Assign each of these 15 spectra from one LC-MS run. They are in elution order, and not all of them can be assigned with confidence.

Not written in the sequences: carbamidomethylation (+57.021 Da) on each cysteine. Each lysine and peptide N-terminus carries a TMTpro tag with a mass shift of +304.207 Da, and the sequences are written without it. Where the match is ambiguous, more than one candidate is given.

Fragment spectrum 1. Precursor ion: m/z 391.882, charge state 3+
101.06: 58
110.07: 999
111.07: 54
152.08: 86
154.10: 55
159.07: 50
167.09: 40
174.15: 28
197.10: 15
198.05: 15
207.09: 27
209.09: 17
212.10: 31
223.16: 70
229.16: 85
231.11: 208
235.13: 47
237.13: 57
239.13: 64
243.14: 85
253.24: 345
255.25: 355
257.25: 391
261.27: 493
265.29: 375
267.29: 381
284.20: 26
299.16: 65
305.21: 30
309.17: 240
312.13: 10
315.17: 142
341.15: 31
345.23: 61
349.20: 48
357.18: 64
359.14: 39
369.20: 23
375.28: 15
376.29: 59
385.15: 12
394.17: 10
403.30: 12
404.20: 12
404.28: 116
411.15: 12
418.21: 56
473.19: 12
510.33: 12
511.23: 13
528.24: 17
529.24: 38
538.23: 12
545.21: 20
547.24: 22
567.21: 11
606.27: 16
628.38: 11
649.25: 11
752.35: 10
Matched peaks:
418.21	y(4)
404.28	b(1) +V
628.38	b(3) +SH
528.24	y(5)-H2O
529.24	y(5)-NH3
752.35	y(7)-H2O
376.29	a(1)
110.07	Imm-H
305.21	whole tag
Proposed sequence: VSHQAGDR, probable, 85%
Formula: C42[13C]7H81N15[15N]2O16 | Calculated monoisotopic mass: 1172.6223 Da | Matched intensity: 23% | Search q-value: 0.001 | Neutral mass: 1172.624 Da

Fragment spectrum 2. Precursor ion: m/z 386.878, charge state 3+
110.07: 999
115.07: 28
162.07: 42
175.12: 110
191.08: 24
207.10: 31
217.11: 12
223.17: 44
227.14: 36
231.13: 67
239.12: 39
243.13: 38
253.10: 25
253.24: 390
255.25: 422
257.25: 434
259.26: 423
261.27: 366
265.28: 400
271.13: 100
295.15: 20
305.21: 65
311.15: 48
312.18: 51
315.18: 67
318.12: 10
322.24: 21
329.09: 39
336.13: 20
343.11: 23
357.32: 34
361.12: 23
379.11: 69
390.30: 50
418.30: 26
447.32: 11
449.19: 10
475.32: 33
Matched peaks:
175.12	y(1) +R
312.18	y(2) +H
418.30	b(1) +I
475.32	b(2) +G
295.15	y(2)-NH3
390.30	a(1)
447.32	a(2)
110.07	Imm-H
305.21	whole tag
Proposed sequence: IGEQDHR, probable, 90%
Formula: C42[13C]7H80N14[15N]2O16 | Calculated monoisotopic mass: 1157.6114 Da | Matched intensity: 29% | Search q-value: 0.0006 | Neutral mass: 1157.612 Da

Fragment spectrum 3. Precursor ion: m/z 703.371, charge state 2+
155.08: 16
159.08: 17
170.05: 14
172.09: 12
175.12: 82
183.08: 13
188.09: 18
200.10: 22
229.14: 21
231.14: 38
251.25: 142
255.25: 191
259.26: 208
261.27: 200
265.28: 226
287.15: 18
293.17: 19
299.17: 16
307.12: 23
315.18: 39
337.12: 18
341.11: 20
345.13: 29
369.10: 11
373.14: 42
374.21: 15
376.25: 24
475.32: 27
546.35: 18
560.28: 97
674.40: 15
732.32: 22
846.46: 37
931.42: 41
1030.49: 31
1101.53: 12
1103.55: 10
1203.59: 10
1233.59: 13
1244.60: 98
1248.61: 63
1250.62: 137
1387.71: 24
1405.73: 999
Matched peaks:
175.12	y(1) +R
374.21	y(3) +AQ
560.28	y(5) +GE
732.32	y(7) +GD
931.42	y(9) +AQ
1030.49	y(10) +V
376.25	b(1) +A
475.32	b(2) +V
546.35	b(3) +A
846.46	b(6) +QGD
1103.55	b(9) +GEA
1405.73	prec
Proposed sequence: AVAQGDGEAQR, probable, 90%
Formula: C51[13C]7H97N17[15N]2O21 | Calculated monoisotopic mass: 1404.7282 Da | Matched intensity: 45% | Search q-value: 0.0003 | Neutral mass: 1404.727 Da

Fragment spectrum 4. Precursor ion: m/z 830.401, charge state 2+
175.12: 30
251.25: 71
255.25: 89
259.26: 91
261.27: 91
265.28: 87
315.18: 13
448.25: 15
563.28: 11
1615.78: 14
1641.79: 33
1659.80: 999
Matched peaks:
448.25	y(4)
563.28	y(5) +D
1659.80	prec
Proposed sequence: STTTASEDDVSSR, possible, 60%
Neutral mass: 1658.787 Da

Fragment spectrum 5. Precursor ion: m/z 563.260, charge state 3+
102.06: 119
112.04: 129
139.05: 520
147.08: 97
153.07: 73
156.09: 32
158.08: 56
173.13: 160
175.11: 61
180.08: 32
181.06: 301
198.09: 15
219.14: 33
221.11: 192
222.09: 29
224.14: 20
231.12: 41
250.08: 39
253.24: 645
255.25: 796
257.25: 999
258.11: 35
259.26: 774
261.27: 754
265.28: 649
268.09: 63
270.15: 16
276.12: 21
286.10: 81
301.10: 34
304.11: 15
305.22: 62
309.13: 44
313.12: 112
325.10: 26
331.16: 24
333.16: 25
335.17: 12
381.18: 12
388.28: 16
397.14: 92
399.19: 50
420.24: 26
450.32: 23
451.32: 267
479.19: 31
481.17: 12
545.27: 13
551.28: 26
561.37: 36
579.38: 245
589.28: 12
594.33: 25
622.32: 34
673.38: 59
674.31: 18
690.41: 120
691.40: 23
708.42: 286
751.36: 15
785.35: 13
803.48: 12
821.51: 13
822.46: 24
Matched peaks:
420.24	b(1) +D
551.28	b(2) +M
622.32	b(3) +A
751.36	b(4) +E
674.31	y(6)-CH4SO
594.33	a(3)
305.22	whole tag
Proposed sequence: DMAEAQEEAM(ox)SR, likely, 80%
Neutral mass: 1686.758 Da

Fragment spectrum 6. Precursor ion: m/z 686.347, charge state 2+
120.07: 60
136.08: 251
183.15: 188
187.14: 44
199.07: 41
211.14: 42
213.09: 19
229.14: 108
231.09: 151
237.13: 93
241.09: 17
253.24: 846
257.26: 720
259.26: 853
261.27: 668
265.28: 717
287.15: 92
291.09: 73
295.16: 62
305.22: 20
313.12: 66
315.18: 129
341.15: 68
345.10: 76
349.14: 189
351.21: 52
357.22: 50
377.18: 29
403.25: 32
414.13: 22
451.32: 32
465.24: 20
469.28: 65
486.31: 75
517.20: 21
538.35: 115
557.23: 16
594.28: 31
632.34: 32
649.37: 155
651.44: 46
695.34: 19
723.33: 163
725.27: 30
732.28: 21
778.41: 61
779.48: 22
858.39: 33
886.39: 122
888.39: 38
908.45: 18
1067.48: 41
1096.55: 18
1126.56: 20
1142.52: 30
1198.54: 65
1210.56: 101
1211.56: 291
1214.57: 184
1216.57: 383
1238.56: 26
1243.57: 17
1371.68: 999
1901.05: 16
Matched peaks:
486.31	y(4)
649.37	y(5) +Y
778.41	y(6) +E
465.24	b(1) +C
594.28	b(2) +E
723.33	b(3) +E
886.39	b(4) +Y
1096.55	b(6) +PL
469.28	y(4)-NH3
632.34	y(5)-NH3
695.34	a(3)
858.39	a(4)
1371.68	prec
136.08	Imm-Y
305.22	whole tag
Proposed sequence: CEEYPLTR, probable, 90%
Formula: C53[13C]7H95N13[15N]2O19S | Calculated monoisotopic mass: 1370.6825 Da | Matched intensity: 23% | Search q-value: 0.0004 | Neutral mass: 1370.679 Da

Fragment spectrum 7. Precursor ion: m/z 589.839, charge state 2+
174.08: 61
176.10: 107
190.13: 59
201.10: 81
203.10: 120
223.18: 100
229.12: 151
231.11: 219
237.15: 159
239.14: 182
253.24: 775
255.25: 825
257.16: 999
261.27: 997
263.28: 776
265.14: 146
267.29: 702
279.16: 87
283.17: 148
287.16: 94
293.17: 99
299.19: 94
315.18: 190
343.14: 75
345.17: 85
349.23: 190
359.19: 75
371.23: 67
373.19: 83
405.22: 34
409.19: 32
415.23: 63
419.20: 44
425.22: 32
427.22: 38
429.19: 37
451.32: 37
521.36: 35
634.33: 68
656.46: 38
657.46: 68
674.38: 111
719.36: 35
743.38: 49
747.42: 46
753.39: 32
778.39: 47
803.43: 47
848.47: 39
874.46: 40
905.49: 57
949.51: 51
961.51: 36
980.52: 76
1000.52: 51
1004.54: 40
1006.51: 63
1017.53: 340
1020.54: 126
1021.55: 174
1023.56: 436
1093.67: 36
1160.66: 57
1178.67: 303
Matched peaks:
674.38	y(6)
803.43	y(7) +E
634.33	b(3) +AEE
747.42	b(4) +L
848.47	b(5) +T
905.49	b(6) +G
257.16	y(2)-NH3
415.23	y(4)-NH3
1178.67	prec
Proposed sequence: AEELTGVR, probable, 90%
Formula: C44[13C]7H88N12[15N]2O17 | Calculated monoisotopic mass: 1177.6627 Da | Matched intensity: 16% | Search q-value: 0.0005 | Taxon: Cricetulus griseus | Neutral mass: 1177.663 Da

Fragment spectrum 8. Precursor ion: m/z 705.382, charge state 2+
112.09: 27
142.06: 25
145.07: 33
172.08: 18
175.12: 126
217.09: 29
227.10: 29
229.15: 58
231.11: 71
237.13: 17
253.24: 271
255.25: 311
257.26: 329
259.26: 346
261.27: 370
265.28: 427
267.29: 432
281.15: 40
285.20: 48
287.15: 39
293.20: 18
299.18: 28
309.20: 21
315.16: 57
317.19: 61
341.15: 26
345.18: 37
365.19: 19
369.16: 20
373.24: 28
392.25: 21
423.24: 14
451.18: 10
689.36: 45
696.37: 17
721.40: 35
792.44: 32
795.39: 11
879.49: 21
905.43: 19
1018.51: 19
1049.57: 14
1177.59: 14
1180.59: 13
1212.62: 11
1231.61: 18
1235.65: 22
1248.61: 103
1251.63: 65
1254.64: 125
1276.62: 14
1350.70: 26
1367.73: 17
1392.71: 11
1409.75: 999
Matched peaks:
175.12	y(1) +R
689.36	y(7)
345.18	y(7)++
905.43	y(9) +SE
1018.51	y(10) +L
392.25	b(1) +S
721.40	b(4) +LSE
792.44	b(5) +A
879.49	b(6) +S
1049.57	b(8) +VA
1235.65	b(10) +AD
696.37	prec-H2O++
1409.75	prec
112.09	Imm-R-NH3
Proposed sequence: SLSEASVAADR, probable, 90%
Formula: C52[13C]7H101N15[15N]2O22 | Calculated monoisotopic mass: 1408.7483 Da | Matched intensity: 28% | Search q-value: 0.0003 | Neutral mass: 1408.749 Da

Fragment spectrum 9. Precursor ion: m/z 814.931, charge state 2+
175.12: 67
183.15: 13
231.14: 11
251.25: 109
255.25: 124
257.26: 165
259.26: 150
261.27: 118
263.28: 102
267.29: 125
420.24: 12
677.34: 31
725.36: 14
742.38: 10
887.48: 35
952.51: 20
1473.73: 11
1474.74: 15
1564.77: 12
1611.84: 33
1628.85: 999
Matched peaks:
175.12	y(1) +R
742.38	y(6)
952.51	y(8) +PI
420.24	b(1) +D
677.34	b(3) +QE
887.48	b(5) +PI
725.36	y(6)-NH3
1628.85	prec
Proposed sequence: DQEPIPQNIDR, probable, 90%
Formula: C63[13C]7H114N18[15N]2O24 | Calculated monoisotopic mass: 1627.8490 Da | Matched intensity: 55% | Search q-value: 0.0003 | Neutral mass: 1627.847 Da

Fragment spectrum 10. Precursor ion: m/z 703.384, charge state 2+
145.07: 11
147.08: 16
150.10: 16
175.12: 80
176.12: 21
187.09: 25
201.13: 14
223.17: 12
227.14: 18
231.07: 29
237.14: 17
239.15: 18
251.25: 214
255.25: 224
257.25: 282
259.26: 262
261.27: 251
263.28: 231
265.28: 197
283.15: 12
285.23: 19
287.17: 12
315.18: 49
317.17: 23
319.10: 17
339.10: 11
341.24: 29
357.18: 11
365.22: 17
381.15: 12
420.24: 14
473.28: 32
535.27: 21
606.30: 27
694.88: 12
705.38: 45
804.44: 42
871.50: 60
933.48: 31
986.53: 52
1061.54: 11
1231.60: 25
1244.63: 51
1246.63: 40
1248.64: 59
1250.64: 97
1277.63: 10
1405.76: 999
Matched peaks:
175.12	y(1) +R
473.28	y(4) +QVA
871.50	y(8)
986.53	y(9) +D
420.24	b(1) +D
535.27	b(2) +D
606.30	b(3) +A
705.38	b(4) +V
804.44	b(5) +V
933.48	b(6) +E
1061.54	b(7) +Q
694.88	prec-NH3++
1405.76	prec
Proposed sequence: DDAVVEQVAR, probable, 90%
Formula: C53[13C]7H101N15[15N]2O21 | Calculated monoisotopic mass: 1404.7533 Da | Matched intensity: 38% | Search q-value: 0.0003 | Neutral mass: 1404.753 Da

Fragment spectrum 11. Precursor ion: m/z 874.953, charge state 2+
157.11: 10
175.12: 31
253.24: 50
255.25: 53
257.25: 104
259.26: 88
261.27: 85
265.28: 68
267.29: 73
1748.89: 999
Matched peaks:
175.12	y(1) +R
157.11	y(1)-H2O
1748.89	prec
Proposed sequence: EGVDVEQSVPETR, possible, 60%
Neutral mass: 1747.891 Da

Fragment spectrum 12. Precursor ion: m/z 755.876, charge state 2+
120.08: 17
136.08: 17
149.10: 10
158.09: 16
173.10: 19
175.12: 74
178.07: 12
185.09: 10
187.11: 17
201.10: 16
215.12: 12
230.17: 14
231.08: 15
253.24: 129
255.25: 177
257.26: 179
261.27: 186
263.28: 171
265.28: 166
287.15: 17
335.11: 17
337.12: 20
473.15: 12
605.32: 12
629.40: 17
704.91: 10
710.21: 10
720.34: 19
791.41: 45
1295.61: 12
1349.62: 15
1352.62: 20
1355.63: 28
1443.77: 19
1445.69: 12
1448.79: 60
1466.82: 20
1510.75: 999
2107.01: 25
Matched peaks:
175.12	y(1) +R
791.41	y(6)
605.32	b(3) +AND
720.34	b(4) +D
158.09	y(1)-NH3
1510.75	prec
Proposed sequence: ANDDLTECIR, probable, 90%
Formula: C55[13C]7H104N16[15N]2O23S | Calculated monoisotopic mass: 1509.7418 Da | Matched intensity: 44% | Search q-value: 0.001 | Neutral mass: 1509.737 Da

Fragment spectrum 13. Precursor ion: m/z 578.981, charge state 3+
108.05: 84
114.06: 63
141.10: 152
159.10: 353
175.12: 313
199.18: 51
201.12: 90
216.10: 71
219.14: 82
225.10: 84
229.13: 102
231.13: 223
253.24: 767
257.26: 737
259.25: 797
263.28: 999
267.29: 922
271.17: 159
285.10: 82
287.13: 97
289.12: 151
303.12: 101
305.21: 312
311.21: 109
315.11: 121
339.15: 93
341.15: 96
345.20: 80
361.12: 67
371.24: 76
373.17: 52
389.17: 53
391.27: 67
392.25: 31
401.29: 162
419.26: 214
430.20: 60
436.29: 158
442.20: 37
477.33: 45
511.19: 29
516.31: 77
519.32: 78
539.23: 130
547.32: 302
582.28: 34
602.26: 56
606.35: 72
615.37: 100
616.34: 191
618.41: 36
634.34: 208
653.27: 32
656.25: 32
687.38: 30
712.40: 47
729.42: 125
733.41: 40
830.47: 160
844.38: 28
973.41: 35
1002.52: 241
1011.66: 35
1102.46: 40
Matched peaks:
175.12	y(1) +R
401.29	y(3) +LI
516.31	y(4) +D
615.37	y(5) +V
729.42	y(6) +N
830.47	y(7) +T
1002.52	y(9) +GD
419.26	b(1) +N
547.32	b(2) +Q
634.34	b(3) +S
733.41	b(4) +V
271.17	y(2)-NH3
712.40	y(6)-NH3
616.34	b(3)-H2O
519.32	a(2)
606.35	a(3)
373.17	internal VGDT
305.21	whole tag
Proposed sequence: NQSVGDTNVDLIR, confident, 99%
Formula: C66[13C]7H124N20[15N]2O26 | Calculated monoisotopic mass: 1733.9233 Da | Matched intensity: 27% | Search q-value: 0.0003 | Neutral mass: 1733.921 Da

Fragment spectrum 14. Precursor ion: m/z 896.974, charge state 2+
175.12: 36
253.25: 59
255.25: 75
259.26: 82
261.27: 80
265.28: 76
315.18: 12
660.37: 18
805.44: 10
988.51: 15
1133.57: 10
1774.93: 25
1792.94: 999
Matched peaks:
175.12	y(1) +R
660.37	y(6)
988.51	y(9) +NVD
805.44	b(6)
1133.57	b(9) +NVD
1792.94	prec
Proposed sequence: AGTGVDNVDLEAATR, possible, 60%
Neutral mass: 1791.933 Da

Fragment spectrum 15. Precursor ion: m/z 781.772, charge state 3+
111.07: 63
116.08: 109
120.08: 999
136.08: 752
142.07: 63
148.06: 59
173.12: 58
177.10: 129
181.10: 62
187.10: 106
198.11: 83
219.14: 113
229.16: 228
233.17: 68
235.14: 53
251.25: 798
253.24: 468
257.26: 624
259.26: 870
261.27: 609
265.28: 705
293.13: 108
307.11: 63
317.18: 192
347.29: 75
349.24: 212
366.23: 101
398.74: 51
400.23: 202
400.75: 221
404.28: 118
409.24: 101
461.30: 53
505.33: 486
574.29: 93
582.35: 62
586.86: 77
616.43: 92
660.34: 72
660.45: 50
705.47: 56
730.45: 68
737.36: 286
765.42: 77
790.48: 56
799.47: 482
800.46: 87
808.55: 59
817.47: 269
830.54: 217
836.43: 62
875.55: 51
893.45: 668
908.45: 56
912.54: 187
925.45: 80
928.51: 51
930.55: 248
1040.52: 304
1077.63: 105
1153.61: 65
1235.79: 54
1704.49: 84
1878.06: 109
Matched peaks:
574.29	y(5)
737.36	y(6) +Y
836.43	y(7) +V
893.45	y(8) +G
1040.52	y(9) +F
1153.61	y(10) +L
404.28	b(1) +V
505.33	b(2) +T
730.45	b(4) +PQ
817.47	b(5) +S
930.55	b(6) +L
1077.63	b(7) +F
799.47	b(5)-H2O
800.46	b(5)-NH3
912.54	b(6)-H2O
120.08	Imm-F
136.08	Imm-Y
Proposed sequence: VTPQSLFILFGVYGDVQR, confident, 99%
Formula: C104[13C]7H172N24[15N]2O29 | Calculated monoisotopic mass: 2342.2959 Da | Matched intensity: 40% | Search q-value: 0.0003 | Neutral mass: 2342.294 Da

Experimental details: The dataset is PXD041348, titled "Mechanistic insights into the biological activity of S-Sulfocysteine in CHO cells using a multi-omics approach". The sample was obtained from Cricetulus griseus. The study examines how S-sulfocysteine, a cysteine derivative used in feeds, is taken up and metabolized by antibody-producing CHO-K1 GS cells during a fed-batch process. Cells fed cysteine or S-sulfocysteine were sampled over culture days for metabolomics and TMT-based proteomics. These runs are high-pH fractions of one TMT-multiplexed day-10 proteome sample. The sample: run type: fraction series; strain: CHO-K1 GS; material: cells; extract: tryptic peptides, high pH reversed-phase fraction; fraction: fraction 1. Peptides were produced with trypsin as the protease. The mass spectrometer used for acquisition was timsTOF Pro.